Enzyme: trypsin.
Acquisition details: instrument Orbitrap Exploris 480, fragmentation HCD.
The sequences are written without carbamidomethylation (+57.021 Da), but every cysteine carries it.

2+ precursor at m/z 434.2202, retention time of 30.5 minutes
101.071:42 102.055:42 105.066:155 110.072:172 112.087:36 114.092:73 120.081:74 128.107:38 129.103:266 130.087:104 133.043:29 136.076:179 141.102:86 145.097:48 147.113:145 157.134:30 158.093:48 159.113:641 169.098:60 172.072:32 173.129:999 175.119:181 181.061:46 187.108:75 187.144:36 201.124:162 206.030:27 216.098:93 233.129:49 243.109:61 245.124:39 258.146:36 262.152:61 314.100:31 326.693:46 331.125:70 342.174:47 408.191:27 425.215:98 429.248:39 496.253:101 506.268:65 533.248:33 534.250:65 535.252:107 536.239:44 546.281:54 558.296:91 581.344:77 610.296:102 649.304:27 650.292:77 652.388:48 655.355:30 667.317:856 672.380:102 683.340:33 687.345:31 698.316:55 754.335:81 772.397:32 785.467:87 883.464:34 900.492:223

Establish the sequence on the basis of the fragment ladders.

Precursor record: m/z 434.2202 | charge 2+ | neutral mass 866.426 Da.

y ladder, read from the C-terminal end, beginning with water plus a proton (19.018):
y1 175.119: +156.101 = R
y2 262.152: +87.033 = S
y3 425.215: +163.063 = Y
y4 496.253: +71.038 = A
y5 610.296: +114.043 = N
y6 667.317: +57.021 = G
Gap between the last y ion and the whole peptide (MH+): 200.12 = possibly L/I + S, or T + V

Starting from a proton (1.007), the b series reads from the N-terminus:
b2 201.124: +200.117 = possibly L/I + S, or T + V
b3 258.146: +57.022 = G

Combined: [200.117 Da]GNAYSR. These steps give only the mass of each gap.

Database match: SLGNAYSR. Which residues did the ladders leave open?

200.117 = SL (calculated 200.116)
Total: 866.425 Da calculated, 866.426 Da from the precursor.

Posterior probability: 0.99
Labelled peaks: {"112.087": "imm R-17", "136.076": "imm Y", "158.093": "y1-17", "172.072": "int(GN)", "173.129": "a2", "175.119": "y1", "201.124": "b2", "243.109": "int(GNA)", "245.124": "y2-17", "258.146": "b3", "262.152": "y2", "408.191": "y3-17", "425.215": "y3", "496.253": "y4", "610.296": "y5", "649.304": "y6-18", "650.292": "y6-17", "667.317": "y6"}
Looks chimeric with: SVSQDLSRPNAK (3+, m/z 434.57): y1 147.113, b2 187.108, y4 429.248, y6 672.380, y7 785.467, y8 900.492